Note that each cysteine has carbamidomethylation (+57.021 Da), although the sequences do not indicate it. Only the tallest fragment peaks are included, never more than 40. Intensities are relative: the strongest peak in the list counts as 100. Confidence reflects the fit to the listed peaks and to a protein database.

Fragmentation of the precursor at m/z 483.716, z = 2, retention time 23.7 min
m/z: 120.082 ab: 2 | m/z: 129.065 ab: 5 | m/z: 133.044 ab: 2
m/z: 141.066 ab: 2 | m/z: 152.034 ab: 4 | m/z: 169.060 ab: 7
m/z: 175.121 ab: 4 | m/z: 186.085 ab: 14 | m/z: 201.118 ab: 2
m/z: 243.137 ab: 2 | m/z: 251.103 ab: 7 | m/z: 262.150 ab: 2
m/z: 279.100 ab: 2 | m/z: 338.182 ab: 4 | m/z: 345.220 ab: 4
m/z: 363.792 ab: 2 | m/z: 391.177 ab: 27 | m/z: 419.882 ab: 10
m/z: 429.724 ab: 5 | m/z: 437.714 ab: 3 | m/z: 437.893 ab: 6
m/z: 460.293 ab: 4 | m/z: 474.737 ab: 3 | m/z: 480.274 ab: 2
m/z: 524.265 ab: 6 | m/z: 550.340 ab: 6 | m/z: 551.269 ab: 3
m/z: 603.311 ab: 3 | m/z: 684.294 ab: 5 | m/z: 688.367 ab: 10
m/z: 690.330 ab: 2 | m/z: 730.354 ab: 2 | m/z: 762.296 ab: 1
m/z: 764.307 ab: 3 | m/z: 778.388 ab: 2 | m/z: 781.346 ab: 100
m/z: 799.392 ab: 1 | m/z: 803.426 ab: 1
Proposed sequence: GQPCWYR
Match probability: 99%
Chemical formula: C43H59N13O11S
Theoretical neutral mass: 965.4178 Da
Bonds covered: 5 of 6
Neutral mass: 965.417 Da
Stretches of unproven order: G1-Q2
Fragment matches:
- immonium C(cam), 133.044
- b2-NH3, 169.060
- y1, 175.121
- b2, 186.085
- y2, 338.182
- y5(2+), 391.177
- y3, 524.265
- y4, 684.294
- y5-NH3, 764.307
- y5, 781.346

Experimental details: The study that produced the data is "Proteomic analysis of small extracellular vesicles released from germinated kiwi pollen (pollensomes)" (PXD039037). The sample comes from Actinidia chinensis. Sample conditions: material: extracellular vesicles from pollen; treatment: germinated pollen; medium: germination medium (10% sucrose, boric acid, calcium nitrate). Proteolysis was carried out with trypsin. The mass spectrometer was TripleTOF 6600.